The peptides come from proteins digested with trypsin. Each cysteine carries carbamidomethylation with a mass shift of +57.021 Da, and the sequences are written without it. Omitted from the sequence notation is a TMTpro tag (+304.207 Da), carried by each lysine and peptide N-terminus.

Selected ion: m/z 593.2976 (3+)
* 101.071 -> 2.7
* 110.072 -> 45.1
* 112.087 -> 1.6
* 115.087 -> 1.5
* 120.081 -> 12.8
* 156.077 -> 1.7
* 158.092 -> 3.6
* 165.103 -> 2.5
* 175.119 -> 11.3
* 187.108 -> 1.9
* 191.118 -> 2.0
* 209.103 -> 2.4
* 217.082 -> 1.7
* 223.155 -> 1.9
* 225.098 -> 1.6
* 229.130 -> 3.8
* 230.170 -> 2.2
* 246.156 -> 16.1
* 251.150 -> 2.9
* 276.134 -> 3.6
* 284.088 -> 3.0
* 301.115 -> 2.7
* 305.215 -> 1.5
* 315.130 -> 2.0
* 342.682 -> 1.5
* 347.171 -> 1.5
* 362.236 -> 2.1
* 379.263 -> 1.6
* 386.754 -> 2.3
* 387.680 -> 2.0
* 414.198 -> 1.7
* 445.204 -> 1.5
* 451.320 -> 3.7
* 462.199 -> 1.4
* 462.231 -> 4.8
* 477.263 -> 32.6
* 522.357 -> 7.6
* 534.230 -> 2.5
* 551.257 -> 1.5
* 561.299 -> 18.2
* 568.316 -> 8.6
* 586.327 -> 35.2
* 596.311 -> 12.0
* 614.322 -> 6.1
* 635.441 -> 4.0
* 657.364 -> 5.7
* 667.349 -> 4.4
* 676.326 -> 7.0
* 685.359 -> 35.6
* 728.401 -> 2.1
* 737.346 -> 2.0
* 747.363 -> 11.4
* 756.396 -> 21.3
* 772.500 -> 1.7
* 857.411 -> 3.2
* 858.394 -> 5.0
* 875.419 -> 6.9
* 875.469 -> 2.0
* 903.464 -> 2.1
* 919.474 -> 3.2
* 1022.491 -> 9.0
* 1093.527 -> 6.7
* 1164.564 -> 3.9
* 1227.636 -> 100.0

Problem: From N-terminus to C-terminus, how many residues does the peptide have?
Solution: Peptide length = 14 residues.

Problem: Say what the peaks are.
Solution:
immonium H: 110.072
b4: 685.359
a3: 586.327
b2: 477.263
b5: 756.396
y5: 561.299
y2: 246.156
immonium F: 120.081
b3-H2O: 596.311
y7: 747.363
y1: 175.119
y9: 1022.491
y6: 676.326
y8: 875.419
y10: 1093.527
b3: 614.322
a4: 657.364
y8-NH3: 858.394
y4: 462.231
b4-H2O: 667.349
y11: 1164.564
y2-NH3: 229.130
y1-NH3: 158.092
internal-FQ: 276.134
y8-H2O: 857.411
immonium Q: 101.071
internal-HA: 209.103
b1: 362.236
b6: 903.464
a5: 728.401
internal-QAD: 315.130
a6: 875.469
internal-VS: 187.108
internal-SE: 217.082
internal-QADV: 414.198
immonium R-NH3: 112.087
cleaved tag: 305.215
y4-NH3: 445.204
internal-AFQ: 347.171
internal-FQAD: 462.199

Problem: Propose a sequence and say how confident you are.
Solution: GN[Deamidated]HAAFQADVSEAR (firm, 99%)

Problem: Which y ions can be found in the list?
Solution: y1, y2, y4, y5, y6, y7, y8, y9, y10 and y11.

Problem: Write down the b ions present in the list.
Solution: b1, b2, b3, b4, b5 and b6.

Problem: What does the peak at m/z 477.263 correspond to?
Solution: m/z 477.263 is assigned as b2, that is, the first 2 residues (GN), charge 1+.

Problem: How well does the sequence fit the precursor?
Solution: Since the calculated m/z is 593.2978, the error works out to -0.3 ppm.